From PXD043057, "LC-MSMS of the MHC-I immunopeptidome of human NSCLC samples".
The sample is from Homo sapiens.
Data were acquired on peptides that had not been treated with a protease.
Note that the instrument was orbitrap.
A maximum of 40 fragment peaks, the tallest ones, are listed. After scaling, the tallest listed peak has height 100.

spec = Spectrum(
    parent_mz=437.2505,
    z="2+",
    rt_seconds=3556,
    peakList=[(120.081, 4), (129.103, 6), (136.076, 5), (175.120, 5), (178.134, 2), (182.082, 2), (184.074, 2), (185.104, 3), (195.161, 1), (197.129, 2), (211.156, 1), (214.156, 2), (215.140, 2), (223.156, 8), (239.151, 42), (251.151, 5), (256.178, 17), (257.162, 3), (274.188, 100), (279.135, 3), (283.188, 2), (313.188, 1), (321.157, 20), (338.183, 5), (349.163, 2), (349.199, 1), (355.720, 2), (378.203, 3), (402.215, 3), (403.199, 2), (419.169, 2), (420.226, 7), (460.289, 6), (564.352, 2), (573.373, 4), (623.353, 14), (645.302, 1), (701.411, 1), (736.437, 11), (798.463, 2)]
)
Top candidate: HLSVVRY, 70%; alternatively something unlisted, 30%
Measured neutral mass: 872.486 Da
Matched peaks: immonium Y 136.076; y1 182.082; a2 223.156; b2 251.151; y2-NH3 321.157; b3 338.183; y3-NH3 420.226; y5 623.353; y6 736.437